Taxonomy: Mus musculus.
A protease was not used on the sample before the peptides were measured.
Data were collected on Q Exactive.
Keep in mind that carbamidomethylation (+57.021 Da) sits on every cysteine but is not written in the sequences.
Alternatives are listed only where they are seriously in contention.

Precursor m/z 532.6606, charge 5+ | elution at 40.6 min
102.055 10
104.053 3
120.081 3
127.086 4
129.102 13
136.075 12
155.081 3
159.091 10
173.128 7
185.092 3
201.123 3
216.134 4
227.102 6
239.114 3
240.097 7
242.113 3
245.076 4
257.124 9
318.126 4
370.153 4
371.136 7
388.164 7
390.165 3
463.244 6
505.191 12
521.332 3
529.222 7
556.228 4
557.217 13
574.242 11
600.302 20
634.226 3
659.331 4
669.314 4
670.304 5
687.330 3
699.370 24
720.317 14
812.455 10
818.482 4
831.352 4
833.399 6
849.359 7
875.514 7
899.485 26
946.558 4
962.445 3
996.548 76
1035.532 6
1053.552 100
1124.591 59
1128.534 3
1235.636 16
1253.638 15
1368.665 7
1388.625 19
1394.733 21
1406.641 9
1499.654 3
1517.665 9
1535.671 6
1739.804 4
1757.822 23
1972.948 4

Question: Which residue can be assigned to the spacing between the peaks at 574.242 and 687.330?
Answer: The spacing of 113.088 matches leucine or isoleucine (L/I), whose residue mass is 113.084.

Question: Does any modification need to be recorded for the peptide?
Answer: No, nothing to report.

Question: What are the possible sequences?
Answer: QQMWISKPEYDEAGPSIVHRKC
Confidence: 0.99

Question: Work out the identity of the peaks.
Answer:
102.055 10 immonium E
104.053 3 immonium M
120.081 3 none
127.086 4 internal GP-CO
129.102 13 none
136.075 12 immonium Y
155.081 3 internal GP
159.091 10 immonium W
173.128 7 internal IS-CO
185.092 3 internal PS
201.123 3 internal IS
216.134 4 internal SK
227.102 6 internal PE
239.114 3 b2-H2O
240.097 7 b2-NH3
242.113 3 internal GPS
245.076 4 internal DE
257.124 9 b2
318.126 4 internal MW
370.153 4 b3-H2O
371.136 7 b3-NH3
388.164 7 b3
390.165 3 internal PEY
463.244 6 y3
505.191 12 internal PEYD
521.332 3 internal VHRK
529.222 7 none
556.228 4 b4-H2O
557.217 13 b4-NH3
574.242 11 b4
600.302 20 y4
634.226 3 none
659.331 4 a5
669.314 4 b5-H2O
670.304 5 b5-NH3
687.330 3 b5
699.370 24 y5
720.317 14 none
812.455 10 y6
818.482 4 none
831.352 4 none
833.399 6 none
849.359 7 none
875.514 7 none
899.485 26 y7
946.558 4 none
962.445 3 none
996.548 76 none
1035.532 6 none
1053.552 100 y9
1124.591 59 y10
1128.534 3 none
1235.636 16 y11-H2O
1253.638 15 y11
1368.665 7 y12
1388.625 19 b11-H2O
1394.733 21 none
1406.641 9 b11
1499.654 3 none
1517.665 9 b12-H2O
1535.671 6 b12
1739.804 4 y15-H2O
1757.822 23 y15
1972.948 4 y17

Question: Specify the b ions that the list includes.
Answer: b2, b3, b4, b5, b11 and b12.